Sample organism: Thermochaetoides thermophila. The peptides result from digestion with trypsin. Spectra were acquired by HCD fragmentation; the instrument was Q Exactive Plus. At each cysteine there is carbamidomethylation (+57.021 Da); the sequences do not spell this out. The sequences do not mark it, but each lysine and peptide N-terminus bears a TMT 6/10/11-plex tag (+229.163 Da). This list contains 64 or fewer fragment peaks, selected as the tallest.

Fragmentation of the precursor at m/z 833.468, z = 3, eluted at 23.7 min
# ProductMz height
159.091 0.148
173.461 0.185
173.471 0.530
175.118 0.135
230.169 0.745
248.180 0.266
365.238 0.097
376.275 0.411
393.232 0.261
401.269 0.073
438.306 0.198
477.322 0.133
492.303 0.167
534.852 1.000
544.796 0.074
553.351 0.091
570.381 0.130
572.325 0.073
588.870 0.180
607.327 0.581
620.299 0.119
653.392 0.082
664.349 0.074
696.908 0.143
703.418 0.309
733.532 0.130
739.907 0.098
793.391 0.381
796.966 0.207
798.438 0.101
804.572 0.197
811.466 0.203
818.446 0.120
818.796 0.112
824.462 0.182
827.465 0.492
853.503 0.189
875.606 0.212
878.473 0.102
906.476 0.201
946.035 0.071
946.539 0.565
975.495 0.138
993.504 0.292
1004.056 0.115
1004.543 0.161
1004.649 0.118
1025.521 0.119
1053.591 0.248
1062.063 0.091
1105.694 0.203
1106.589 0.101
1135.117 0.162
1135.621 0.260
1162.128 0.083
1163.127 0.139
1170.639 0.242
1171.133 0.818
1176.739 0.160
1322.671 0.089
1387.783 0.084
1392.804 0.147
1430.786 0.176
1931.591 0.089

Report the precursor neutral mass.
In daltons, 2497.382, from (m/z − 1.00728) × 3.

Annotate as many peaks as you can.
- tag ion, 230.169
- b3, 607.327
- y14²⁺, 946.539
- precursor-H2O³⁺, 827.465
- y1, 376.275
- b5, 793.391
- b7, 993.504
- b1, 393.232
- y16²⁺, 1053.591
- y4, 875.606
- y11²⁺, 796.966
- y6, 1105.694
- b6, 906.476
- y4²⁺, 438.306
- y3, 804.572
- y12²⁺, 853.503
- y7²⁺, 588.870
- b2, 492.303
- y7, 1176.739
- y9, 1392.804
- y9²⁺, 696.908
- b7-H2O, 975.495
- y2, 733.532
- y5, 1004.649
- y15²⁺, 1004.056
- b8, 1106.589
- a1, 365.238
- b16²⁺, 1062.063
- y6²⁺, 553.351
- b10, 1322.671
- y8²⁺, 653.392
- b4, 664.349

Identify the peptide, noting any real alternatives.
#1 YVN[Deamidated]GELSLSEATEAAKK (99%)